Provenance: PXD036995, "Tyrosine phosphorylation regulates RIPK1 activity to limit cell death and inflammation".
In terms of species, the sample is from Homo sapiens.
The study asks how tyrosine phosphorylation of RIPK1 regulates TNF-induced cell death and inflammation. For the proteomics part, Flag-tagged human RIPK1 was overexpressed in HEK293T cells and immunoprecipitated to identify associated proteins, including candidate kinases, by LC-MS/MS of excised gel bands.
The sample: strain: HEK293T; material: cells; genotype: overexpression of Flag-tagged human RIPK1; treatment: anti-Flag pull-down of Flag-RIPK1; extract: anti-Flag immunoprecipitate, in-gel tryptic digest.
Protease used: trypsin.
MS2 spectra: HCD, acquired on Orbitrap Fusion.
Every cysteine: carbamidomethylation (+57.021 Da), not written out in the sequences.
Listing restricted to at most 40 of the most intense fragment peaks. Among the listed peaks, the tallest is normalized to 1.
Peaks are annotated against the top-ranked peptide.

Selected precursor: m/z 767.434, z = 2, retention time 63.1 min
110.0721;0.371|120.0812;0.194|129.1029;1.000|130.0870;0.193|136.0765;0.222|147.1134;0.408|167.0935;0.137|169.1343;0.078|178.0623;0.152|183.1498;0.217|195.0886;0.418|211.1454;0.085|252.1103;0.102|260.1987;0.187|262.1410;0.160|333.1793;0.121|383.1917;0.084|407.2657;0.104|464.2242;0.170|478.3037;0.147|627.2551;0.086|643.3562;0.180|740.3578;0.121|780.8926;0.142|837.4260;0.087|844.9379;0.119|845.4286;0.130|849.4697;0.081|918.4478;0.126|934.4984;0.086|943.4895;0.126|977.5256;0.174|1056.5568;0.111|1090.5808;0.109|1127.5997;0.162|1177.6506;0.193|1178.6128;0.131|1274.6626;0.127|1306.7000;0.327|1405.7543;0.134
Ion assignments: 147.1134 [y1 +K], 260.1987 [y2 +L], 407.2657 [y3 +F], 478.3037 [y4 +A], 849.4697 [y7 +EEI], 977.5256 [y8 +Q], 1177.6506 [y10 +SL], 1306.7000 [y11 +E], 1405.7543 [y12 +V], 943.4895 [b8], 1056.5568 [b9 +I], 1127.5997 [b10 +A], 1274.6626 [b11 +F], 129.1029 [y1-H2O], 130.0870 [y1-NH3], 211.1454 [b2-NH3], 120.0812 [imm(F)]
Match: KVESLQEEIAFLK, 99%
Mods: none
Chemical formula: C70H116N16O22
Theoretical neutral mass: 1532.8450 Da
Explained intensity: 51%
Backbone bonds with an ion: 10 of 12
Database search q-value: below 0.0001
Protein: Vimentin (VIM, P08670)
Organism: Homo sapiens
Precursor neutral mass: 1532.853 Da
Residues whose order the peaks leave open: S4-L5